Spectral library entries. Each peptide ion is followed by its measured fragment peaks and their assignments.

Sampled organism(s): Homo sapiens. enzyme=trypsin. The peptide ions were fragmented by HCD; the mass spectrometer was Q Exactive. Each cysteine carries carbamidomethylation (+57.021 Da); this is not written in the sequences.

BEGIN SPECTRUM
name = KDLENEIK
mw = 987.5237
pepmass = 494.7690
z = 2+
               MZ RelativeIntensity        annotation
          101.108                 6                a1
          102.055                14            imm. E
          110.071                 8
          120.081                 5
          129.102               100            y1-H2O
          130.086                41            y1-NH3
          147.113                77                y1
          156.077                 9
          157.133                 5
          171.149                13
          175.119                10
          199.144                 5
          199.180                10
          201.123                 5        int(DL-CO)
          207.113                25
          226.118                 7            b2-H2O
          227.103                 8            b2-NH3
          229.118                 5           int(DL)
          235.108                58
          242.186                 9            y2-H2O
          244.093                15           int(EN)
          244.129                10                b2
          260.197                75                y2
          262.151                 9
          348.191                 7
          357.177                 7          int(LEN)
          357.213                 6                b3
          373.137                 7          int(ENE)
          373.183                24
          382.142                 8
          384.143                 8
          407.265                 6
          410.137                 5
          412.137                11
          461.183                 5
          467.152                 4
          468.161                 5
          472.202                 6         int(DLEN)
          476.188                 8
          485.197                10
          485.692                10
          486.172                 5
          486.218                 8         int(LENE)
          486.255                29                b4
          502.225                 5
          503.281                14                y4
          520.235                 4
          559.245                 4
          577.258                 7
          583.274                11            b5-NH3
          584.219                 5
          597.202                 5
          600.298                 8                b5
          601.245                19
          632.325                16                y5
          711.329                 5            b6-H2O
          712.313                18            b6-NH3
          729.339                26                b6
          745.407                35                y6
          814.432                 5                a7
          842.423                11                b7
          843.414                 7            y7-NH3
          858.428                 4
          860.434                80                y7
END SPECTRUM
Estimated confidence: very high, 99%

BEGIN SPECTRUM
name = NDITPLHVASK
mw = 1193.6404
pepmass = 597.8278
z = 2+
               MZ RelativeIntensity        annotation
          110.071                 7            imm. H
          129.102                11            y1-H2O
          130.086                 3            y1-NH3
          147.113                 6                y1
          157.061                 2
          183.149                 2
          184.072                10
          185.056                 6
          187.144                 4        int(IT-CO)
          201.123                 6        int(DI-CO)
          202.082                20                a2
          212.067                 4            b2-H2O
          213.050                 3            b2-NH3
          215.139                11           int(IT)
          229.119                 3           int(DI)
          230.077                80                b2
          234.145                 7                y2
          237.134                 4           int(HV)
          284.124                 3
          298.139                 5
          305.182                 8                y3
          308.124                 2
          315.166                 6                a3
          325.150                 4            b3-H2O
          326.135                 6            b3-NH3
          330.165                 4          int(DIT)
          340.150                 4
          343.161                36                b3
          348.203                11          int(PLH)
          376.226                17             y7^2+
          378.213                 5
          404.250                 9                y4
          409.171                 3
          419.277                 2
          421.255                 2         int(LHVA)
          426.197                 4            b4-H2O
          426.750                 7             y8^2+
          427.182                 7            b4-NH3
          444.208                13                b4
          447.271                13         int(PLHV)
          449.250                 9         int(TPLH)
          518.308                12        int(PLHVA)
          520.324                 3
          541.308                21                y5
          545.797                 2
          548.319                11
          562.336                 2
          589.316                 3     parent-NH3^2+
          605.340                 7       int(PLHVAS)
          619.356                 7
          654.393                 6                y6
          661.402                 3
          662.309                 2
          706.387                 3
          733.435                 7            y7-H2O
          751.444               100                y7
          791.401                 2                b7
          808.466                 5
          834.481                 6            y8-H2O
          852.492                68                y8
          947.567                 2            y9-H2O
          965.576                18                y9
         1080.601                 3               y10
         1090.586                 4
END SPECTRUM
Estimated confidence: very high, 99%

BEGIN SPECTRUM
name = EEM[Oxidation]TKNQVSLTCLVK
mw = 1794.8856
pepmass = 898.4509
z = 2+
               MZ RelativeIntensity        annotation
          126.055                 6
          129.102                33            y1-H2O
          130.086                11            y1-NH3
          133.043                 9       imm. C(cam)
          138.055                24
          147.112                27                y1
          168.065                 6
          204.087                 8
          230.150                12           int(TK)
          241.081                 5            b2-H2O
          246.181                24                y2
          249.089                 5 int(M[Oxidation]T)
          259.092                10                b2
          262.085                 5           int(TC)
          303.875                 5
          359.265                13                y3
          375.168                 6          int(LTC)
          388.117                25            b3-H2O
          406.127                13                b3
          489.163                 9            b4-H2O
          507.174                 6                b4
          519.295                18                y4
          599.248                 5
          620.342                24                y5
          621.293                 6
          628.839                 8
          630.299                 6        b11-H2O^2+
          645.363                 6            y11^2+
          664.811                 9
          667.302                 5
          695.891                 8            y12^2+
          731.301                 6            b6-H2O
          733.426                12                y6
          737.406                13      y13-CH4SO^2+
          749.312                 7                b6
          760.893                 5        y13-NH3^2+
          769.406                20            y13^2+
          801.928                 5      y14-CH4SO^2+
          820.458                64                y7
          833.927                 5            y14^2+
          848.432                 6
          848.932                10
          857.443                44
          866.449               100   parent-CH4SO^2+
          869.461                 6
          869.795                11
          877.366                 7                b7
          880.438                10
          880.933                14
          889.443                55     parent-H2O^2+
          891.773                 8
          892.106                18
          892.439                15
          912.437                 5          b8-CH4SO
          919.527                31                y8
          958.425                 8            b8-H2O
          976.441                 9                b8
         1030.558                 7            y9-NH3
         1047.585                30                y9
         1144.598                 6           y10-NH3
         1161.627                82               y10
         1259.589                 5           b11-H2O
         1289.723                18               y11
         1390.773                17               y12
END SPECTRUM
Estimated confidence: very high, 99%

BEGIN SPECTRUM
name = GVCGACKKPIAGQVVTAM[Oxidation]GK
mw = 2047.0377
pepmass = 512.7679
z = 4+
               MZ RelativeIntensity        annotation
          101.071                10            imm. Q
          102.055                 7
          110.072                 6
          120.081                 5
          129.102                79                a2
          130.086                 6            y1-NH3
          133.043                33       imm. C(cam)
          136.076                 9
          147.113                11                y1
          157.097                16                b2
          171.149                 6
          173.092                 5           int(TA)
          175.119                 6
          183.149                12        int(PI-CO)
          201.123                 6           int(VT)
          204.134                13                y2
          211.144                 5           int(PI)
          218.059                 8           int(CG)
          262.131                 5             y5^2+
          287.171                15          y3-CH4SO
          289.096                12          int(CGA)
          289.133                 6                a3
          317.128                14                b3
          351.170                20                y3
          357.167                 5
          358.208                11          y4-CH4SO
          417.191                 6                a5
          422.206                23                y4
          445.186                 5                b5
          452.703                 6
          459.256                51          y5-CH4SO
          469.250                 5
          479.742                 7
          480.743                 9        y10-NH3^2+
          493.749                 5
          522.259                 6
          523.254               100                y5
          530.773                16
          549.290                 5
          558.325                22          y6-CH4SO
          563.777                 5
          572.294                 7
          577.776                15
          586.289                26
          604.312                 5            y6-H2O
          608.817                25
          613.312                 8
          622.323                40                y6
          627.311                 5
          635.822                10
          650.336                 5
          655.822                 7        b13-NH3^2+
          657.393                 5          y7-CH4SO
          664.333                23            b13^2+
          691.358                 5
          699.870                10
          713.867                10            b14^2+
          721.391                 8                y7
          723.453                 5
          883.481                12
          982.553                 7
         1011.541                13
         1110.607                 7
         1171.570                 6
END SPECTRUM
Estimated confidence: very high, 99%

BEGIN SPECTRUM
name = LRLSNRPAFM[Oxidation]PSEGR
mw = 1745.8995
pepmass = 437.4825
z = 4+
               MZ RelativeIntensity        annotation
          102.055                 5            imm. E
          110.071                 7
          115.087                 3
          120.081                36            imm. F
          129.102                11
          136.075                 9
          147.113                 4
          157.097                 6
          158.092                 5            y1-NH3
          173.092                 2
          173.128                 6        int(LS-CO)
          175.119                14                y1
          193.097                 3
          200.139                 3
          201.123                 2           int(LS)
          215.114                 3            y2-NH3
          215.139                 3
          232.140                15                y2
          253.166                 3            b2-NH3
          273.137                 5             y5^2+
          303.882                 3
          343.172                 4            y3-H2O
          360.235                 2
          361.183                15                y3
          370.730                 6             b6^2+
          381.718                 2
          394.227                 3
          403.574                 2
          416.979                12
          417.229                 9
          421.482                30   parent-CH4SO^4+
          421.733                23 parent-CH4SO^4+ isotope
          430.205                 2            y4-H2O
          432.248                 4
          440.777                13
          443.272                 3
          448.215                16                y4
          454.774                48             b8^2+
          458.200                 4
          478.245                 2
          486.508                 3
          486.759                 3
          507.270                 3
          514.268                 6
          514.310                80
          514.517                 7
          518.523                 3
          518.774                 3
          520.310                 2
          527.257                13            y5-H2O
          527.818                 3
          528.239                 2            y5-NH3
          528.308               100             b9^2+
          536.821                 3
          542.341                 3
          545.267                61                y5
          555.829                14
          569.826                 7
          601.825                13            b10^2+
          606.339                 4
          644.408                 5
          654.326                 2
          698.431                 2
          775.449                 3
END SPECTRUM
Estimated confidence: very high, 99%